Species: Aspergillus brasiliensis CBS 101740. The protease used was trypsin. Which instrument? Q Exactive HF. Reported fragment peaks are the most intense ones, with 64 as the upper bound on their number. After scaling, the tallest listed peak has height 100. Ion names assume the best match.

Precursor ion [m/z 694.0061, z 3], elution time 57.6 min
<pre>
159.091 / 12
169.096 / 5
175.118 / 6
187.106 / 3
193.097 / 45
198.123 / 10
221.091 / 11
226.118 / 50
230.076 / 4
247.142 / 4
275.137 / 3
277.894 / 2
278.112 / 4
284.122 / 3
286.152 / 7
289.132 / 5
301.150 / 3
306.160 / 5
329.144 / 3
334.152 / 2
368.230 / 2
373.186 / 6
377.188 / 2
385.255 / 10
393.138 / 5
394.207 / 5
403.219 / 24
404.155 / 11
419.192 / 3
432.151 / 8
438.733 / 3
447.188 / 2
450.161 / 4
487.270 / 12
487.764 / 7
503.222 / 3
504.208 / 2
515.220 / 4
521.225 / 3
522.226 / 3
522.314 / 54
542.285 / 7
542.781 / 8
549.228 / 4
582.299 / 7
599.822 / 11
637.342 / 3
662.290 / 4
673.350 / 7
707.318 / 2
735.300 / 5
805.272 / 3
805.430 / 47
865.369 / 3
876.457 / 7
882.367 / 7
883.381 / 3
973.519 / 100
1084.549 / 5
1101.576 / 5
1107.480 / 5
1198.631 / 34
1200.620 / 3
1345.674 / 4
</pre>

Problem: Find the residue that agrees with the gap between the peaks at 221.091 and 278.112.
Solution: The difference is 57.021, which corresponds to glycine (G), residue mass 57.021.

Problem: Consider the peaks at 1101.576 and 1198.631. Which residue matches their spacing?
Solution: The interval measures 97.055 and matches proline (P), residue mass 97.053.

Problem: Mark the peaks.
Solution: y1 +R = 175.12, y3 +PL = 385.26, y4 +H = 522.31, y5 +D = 637.34, y7 +PA = 805.43, y7++ = 403.22, y8 +A = 876.46, y8++ = 438.73, y9 +P = 973.52, y9++ = 487.27, y10 +Q = 1101.58, y11 +P = 1198.63, y11++ = 599.82, y12++ +F = 673.35, b2 +GY = 221.09, b3 +G = 278.11, b5 +GD = 450.16, b6 +V = 549.23, b7 +W = 735.30, b8 +F = 882.37, b10 +PQ = 1107.48, y3-NH3 = 368.23, y7-H2O++ = 394.21, y10-NH3 = 1084.55, y10-H2O++ = 542.29, y10-NH3++ = 542.78, b5-H2O = 432.15, a2 = 193.10, int PA = 169.10, int PQ-CO = 198.12, int PQ = 226.12, int GGD = 230.08, int PAD = 284.12, int VW = 286.15, int WF-CO = 306.16, int GGDV = 329.14, int WF = 334.15, int FPQ = 373.19, int YGGD = 393.14, immonium W = 159.09

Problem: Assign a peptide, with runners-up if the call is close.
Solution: GYGGDVWFPQPAPADHPLR 99%